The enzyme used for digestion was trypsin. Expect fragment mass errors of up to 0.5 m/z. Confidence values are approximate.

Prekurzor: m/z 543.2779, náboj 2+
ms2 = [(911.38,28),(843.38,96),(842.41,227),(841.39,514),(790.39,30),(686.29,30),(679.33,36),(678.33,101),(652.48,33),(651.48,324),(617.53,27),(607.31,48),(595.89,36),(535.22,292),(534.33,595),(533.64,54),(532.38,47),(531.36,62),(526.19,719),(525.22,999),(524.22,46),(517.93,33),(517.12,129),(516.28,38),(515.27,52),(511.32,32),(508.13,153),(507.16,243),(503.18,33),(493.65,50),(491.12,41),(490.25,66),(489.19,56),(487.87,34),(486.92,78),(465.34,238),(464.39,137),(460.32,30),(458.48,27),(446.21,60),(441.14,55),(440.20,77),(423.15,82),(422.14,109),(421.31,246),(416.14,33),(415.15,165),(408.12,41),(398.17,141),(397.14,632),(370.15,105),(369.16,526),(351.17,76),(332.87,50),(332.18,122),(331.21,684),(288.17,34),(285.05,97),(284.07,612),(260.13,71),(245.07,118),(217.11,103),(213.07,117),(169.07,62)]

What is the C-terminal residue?
Arginine, symbol R.

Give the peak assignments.
ion	m/z
y2+ +IR	288.17
y4+ +TA	460.32
y5+ +M(+15.99)	607.31
y6+ +A	678.33
y7+ +Y	841.39
y7++	421.31
y8++ +M	486.92
b2+ +IM	245.07
b3+ +Y	408.12
b8+	911.38
a2+	217.11
p-H2O++	534.33
y6+ M+1	679.33
y7+ M+1	842.41

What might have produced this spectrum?
IMYAM(+15.99)TAIR (prob. 99%)

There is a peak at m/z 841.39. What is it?
The peak at m/z 841.39 is the ion y7+, which here means the last 7 residues (YAMTAIR), charge 1+.

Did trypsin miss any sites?
No missed cleavages.